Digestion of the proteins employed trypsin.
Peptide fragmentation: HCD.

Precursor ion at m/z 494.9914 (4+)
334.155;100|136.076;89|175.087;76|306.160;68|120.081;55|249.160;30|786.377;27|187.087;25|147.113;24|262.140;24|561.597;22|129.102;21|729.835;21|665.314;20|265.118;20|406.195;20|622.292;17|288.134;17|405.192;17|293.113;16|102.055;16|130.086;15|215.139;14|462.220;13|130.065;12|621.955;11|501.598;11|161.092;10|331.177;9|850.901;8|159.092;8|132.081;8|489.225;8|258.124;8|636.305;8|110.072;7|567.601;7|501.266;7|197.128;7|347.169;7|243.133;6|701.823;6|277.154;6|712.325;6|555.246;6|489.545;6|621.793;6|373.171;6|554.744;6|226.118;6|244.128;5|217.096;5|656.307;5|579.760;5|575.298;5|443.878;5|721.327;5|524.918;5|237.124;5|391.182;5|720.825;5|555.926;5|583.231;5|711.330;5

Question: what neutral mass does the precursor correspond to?
Computed: 1975.936 Da. Method: (m/z − 1.00728) × 4.

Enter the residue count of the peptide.
16 residues.

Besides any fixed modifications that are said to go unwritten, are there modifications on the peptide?
Negative.

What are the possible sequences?
LYELESHRDQMIAEDK
Probability correct: 99%
Could also be: none in contention

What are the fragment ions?
immonium Y = 136.076, a2 = 249.160, y13^2 = 786.377, y3-18^2 = 187.087, y1 = 147.113, y2 = 262.140, y1-18 = 129.102, y12^2 = 729.835, y11^2 = 665.314, int YE-28 = 265.118, b3 = 406.195, y15^3+i = 622.292, int YE = 293.113, immonium E = 102.055, y1-17 = 130.086, int EL-28 = 215.139, y4 = 462.220, y15^3 = 621.955, y14^2 = 850.901, b10^2 = 636.305, immonium H = 110.072, y14^3 = 567.601, b4-18 = 501.266, int EL = 243.133, b11^2 = 701.823, b2 = 277.154, y10^2 = 621.793, y3-18 = 373.171, y2-18 = 244.128, y11-18^2 = 656.307, y5 = 575.298, y11^3 = 443.878, y12-17^2 = 721.327, y3 = 391.182, y12-18^2 = 720.825